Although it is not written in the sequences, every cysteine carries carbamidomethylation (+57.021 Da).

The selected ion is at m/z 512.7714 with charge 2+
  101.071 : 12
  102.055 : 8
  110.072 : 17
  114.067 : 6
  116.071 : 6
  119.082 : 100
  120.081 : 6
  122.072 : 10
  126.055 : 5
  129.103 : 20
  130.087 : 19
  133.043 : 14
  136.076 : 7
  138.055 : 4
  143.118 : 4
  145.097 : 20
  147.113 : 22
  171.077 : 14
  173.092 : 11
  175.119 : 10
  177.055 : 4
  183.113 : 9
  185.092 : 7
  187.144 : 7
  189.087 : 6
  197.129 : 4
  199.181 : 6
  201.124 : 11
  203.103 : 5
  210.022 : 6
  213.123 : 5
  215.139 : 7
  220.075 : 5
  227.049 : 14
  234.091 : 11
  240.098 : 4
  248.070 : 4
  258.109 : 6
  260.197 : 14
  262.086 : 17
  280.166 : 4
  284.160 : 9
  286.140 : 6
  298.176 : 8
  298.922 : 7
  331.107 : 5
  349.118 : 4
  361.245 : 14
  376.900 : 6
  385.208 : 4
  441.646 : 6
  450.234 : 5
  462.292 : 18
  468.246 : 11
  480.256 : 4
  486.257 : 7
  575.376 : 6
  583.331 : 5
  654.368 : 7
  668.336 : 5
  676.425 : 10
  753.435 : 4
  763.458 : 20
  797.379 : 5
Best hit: TCSTITTLK (99%)
Modifications: only the fixed ones; Calculated mass: 1023.5270 Da; Intensity explained: 30%; Cleavages seen: 7 of 8; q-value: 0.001; Protein: LY6/PLAUR domain containing 8 like 2 (Lypd8l2, D3ZFP5); Protein positions: 136-144; Precursor neutral mass: 1023.528 Da; Stretches of unproven order: T1-C2
Annotated peaks:
y1 147.113
y2 260.197
y3 361.245
y4 462.292
y5 575.376
y6 676.425
y7 763.458
b2 262.086
b3 349.118
y1-H2O 129.103
y1-NH3 130.087
b3-H2O 331.107
a2 234.091
Imm-C(cam) 133.043

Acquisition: Taxon: Rattus norvegicus. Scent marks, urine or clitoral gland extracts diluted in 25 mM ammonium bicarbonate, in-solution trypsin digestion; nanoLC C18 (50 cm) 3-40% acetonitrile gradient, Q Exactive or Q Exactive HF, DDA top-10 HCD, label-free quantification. The digesting enzyme was trypsin.